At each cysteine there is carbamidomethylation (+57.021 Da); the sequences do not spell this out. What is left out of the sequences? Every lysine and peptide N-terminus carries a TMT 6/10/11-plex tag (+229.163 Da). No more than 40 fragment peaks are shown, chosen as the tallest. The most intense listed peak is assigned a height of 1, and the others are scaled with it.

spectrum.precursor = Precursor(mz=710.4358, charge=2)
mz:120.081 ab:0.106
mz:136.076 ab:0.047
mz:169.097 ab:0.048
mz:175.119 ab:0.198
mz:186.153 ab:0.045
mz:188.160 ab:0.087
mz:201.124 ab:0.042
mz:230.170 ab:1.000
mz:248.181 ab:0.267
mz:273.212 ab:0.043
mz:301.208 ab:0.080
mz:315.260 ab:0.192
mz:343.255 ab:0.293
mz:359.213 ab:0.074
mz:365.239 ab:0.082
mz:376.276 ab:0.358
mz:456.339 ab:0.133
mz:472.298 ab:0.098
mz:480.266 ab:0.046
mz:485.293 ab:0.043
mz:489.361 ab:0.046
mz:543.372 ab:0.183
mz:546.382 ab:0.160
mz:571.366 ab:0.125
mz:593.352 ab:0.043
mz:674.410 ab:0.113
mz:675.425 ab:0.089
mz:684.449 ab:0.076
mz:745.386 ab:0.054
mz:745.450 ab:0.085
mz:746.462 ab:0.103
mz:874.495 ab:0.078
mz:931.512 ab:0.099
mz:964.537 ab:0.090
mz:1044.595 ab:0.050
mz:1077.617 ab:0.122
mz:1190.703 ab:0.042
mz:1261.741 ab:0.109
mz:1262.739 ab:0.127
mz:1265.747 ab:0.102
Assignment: ILSMAEGIK
P(correct): 0.99
PTMs: only the fixed ones; Calculated mass: 1418.8573 Da; Precursor error: -0.2 ppm; Backbone bonds with an ion: 8 of 8; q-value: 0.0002
Peak assignments: 201.124 = int. LS | 230.170 = tag ion | 315.260 = a_1 | 343.255 = b_1 | 376.276 = y_1 | 456.339 = b_2 | 489.361 = y_2 | 543.372 = b_3 | 546.382 = y_3 | 674.410 = b_4 | 675.425 = y_4 | 745.450 = b_5 | 746.462 = y_5 | 874.495 = b_6 | 931.512 = b_7 | 964.537 = y_7 | 1044.595 = b_8 | 1077.617 = y_8

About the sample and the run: Sample species: Homo sapiens. The sample: material: lung tissue; clinical group: never-smoker lung adenocarcinoma without EGFR or ALK alteration; extract: tryptic peptides, high-pH reversed-phase fraction, global proteome; fraction: 21. enzyme=trypsin. For these measurements the instrument was Q Exactive and fragmentation was done by HCD.